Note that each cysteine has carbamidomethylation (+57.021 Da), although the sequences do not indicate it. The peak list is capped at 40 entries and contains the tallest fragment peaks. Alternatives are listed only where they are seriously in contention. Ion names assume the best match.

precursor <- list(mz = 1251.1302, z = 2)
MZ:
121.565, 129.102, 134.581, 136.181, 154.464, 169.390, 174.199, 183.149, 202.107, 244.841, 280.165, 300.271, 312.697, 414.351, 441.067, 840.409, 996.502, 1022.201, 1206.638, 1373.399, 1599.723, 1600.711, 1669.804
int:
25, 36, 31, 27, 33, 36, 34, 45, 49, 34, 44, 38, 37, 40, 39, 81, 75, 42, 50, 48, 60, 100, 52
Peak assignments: y1-18 at 129.102 | y7 at 840.409 | y9 at 996.502 | y11 at 1206.638 | y15 at 1669.804
Top candidate: VVAQYALSGYDQPIGVSDYQLSK
Confidence: 60%
Other possibilities: none found

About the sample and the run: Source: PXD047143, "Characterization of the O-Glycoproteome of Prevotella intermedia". Taxon: Prevotella intermedia ATCC 25611 = DSM 20706. Recorded for this sample: strain: ATCC 25611. Digestion: trypsin. The experiment used Orbitrap Fusion Lumos as its mass spectrometer.